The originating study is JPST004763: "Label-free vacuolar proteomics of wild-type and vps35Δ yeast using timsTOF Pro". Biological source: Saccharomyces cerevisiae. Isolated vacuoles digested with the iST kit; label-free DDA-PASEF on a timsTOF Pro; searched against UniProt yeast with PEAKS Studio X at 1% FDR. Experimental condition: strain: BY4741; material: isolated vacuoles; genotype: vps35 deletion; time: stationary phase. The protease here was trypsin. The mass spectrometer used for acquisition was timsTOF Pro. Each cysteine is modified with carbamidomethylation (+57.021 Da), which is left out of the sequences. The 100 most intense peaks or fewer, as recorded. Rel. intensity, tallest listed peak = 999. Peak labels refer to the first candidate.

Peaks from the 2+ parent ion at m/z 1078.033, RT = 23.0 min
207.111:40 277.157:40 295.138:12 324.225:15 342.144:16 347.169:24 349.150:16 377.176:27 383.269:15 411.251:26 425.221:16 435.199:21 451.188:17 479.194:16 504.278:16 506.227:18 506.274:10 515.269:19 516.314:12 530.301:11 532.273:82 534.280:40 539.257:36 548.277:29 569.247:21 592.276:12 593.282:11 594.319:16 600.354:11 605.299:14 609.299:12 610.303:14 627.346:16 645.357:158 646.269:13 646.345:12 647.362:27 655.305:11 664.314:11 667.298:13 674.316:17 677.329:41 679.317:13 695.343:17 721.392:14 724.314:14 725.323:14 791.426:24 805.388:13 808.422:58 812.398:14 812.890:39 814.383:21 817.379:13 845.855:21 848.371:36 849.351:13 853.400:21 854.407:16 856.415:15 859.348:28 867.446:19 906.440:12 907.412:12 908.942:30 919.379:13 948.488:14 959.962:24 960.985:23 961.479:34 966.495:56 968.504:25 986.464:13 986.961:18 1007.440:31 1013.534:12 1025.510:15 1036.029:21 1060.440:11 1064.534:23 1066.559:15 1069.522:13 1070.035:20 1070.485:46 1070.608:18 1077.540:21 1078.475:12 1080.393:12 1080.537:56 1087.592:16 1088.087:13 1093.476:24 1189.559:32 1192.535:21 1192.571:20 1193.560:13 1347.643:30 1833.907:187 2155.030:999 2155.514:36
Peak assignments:
207.111  a2
324.225  internal PII
435.199  y3
504.278  a5
532.273  b5
548.277  y4
627.346  b6-H2O
645.357  b6
674.316  y11^2
677.329  y5
805.388  y6
808.422  b7
812.398  y13^2
906.440  y7
908.942  y15-NH3^2
948.488  b9-H2O
960.985  y16^2
961.479  y16^2 isotope
966.495  b9
1025.510  y17-H2O^2
1069.522  precursor-NH3^2
1189.559  y9
1347.643  y11
1833.907  y15
Call: SFSPIIYGTPWTQELCQK
Match confidence: 99%
Elemental formula: C99H147N23O29S | Theoretical neutral mass: 2154.0456 Da | Backbone bonds with an ion: 11 of 17 | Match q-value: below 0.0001 | Neutral mass: 2154.051 Da